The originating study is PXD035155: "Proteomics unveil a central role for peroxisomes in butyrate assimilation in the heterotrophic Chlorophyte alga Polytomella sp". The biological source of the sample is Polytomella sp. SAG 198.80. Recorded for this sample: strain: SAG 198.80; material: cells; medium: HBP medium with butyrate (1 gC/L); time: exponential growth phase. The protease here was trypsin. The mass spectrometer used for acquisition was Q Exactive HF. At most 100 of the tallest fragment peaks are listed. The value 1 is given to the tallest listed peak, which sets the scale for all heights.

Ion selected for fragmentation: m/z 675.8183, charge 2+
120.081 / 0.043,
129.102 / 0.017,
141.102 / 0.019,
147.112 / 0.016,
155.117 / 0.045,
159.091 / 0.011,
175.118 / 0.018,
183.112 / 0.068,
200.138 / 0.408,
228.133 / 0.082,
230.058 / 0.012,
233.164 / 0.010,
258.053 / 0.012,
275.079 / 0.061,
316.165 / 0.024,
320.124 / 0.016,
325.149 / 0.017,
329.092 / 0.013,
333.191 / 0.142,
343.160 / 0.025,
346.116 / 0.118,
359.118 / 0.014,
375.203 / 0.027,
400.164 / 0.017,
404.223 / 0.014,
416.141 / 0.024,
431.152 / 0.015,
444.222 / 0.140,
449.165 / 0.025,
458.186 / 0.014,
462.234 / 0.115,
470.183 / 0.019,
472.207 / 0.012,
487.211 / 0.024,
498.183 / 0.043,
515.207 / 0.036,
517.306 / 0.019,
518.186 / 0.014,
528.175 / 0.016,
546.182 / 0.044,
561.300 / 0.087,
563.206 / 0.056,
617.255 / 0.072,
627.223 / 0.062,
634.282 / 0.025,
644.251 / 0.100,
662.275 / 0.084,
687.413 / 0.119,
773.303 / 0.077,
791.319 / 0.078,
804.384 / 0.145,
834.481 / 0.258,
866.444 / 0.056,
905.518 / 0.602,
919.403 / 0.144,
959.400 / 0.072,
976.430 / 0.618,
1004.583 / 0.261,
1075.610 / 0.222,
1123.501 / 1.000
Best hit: NIFGDENVEWK
Chance of being right: 99%
Modifications: none | Chemical formula: C61H87N15O20 | Calculated monoisotopic mass: 1349.6252 Da | Mass error: -2.3 ppm | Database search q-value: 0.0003 | Protein match: Aspartate aminotransferase (PPAR00522_LOCUS18601, A0A7S0YPE3) | Position in protein: 182-192 | Measured neutral mass: 1349.622 Da | Order taken from the database: N1-I2, E6-N7
Fragment annotation: 1123.501 (y9); 976.430 (y8); 200.138 (a2); 804.384 (y6); 919.403 (y7); 333.191 (y2); 444.222 (y3-H2O); 462.234 (y3); 561.300 (y4); 228.133 (b2); 773.303 (b7-NH3); 959.400 (y8-NH3); 120.081 (imm(F)); 375.203 (b3); 343.160 (ENV internal); 449.165 (FGDE internal); 316.165 (y2-NH3); 416.141 (GDEN internal); 129.102 (y1-H2O); 325.149 (ENV-H2O internal); 147.112 (y1); 320.124 (FGD internal); 359.118 (DEN internal); 458.186 (DENV internal); 159.091 (imm(W))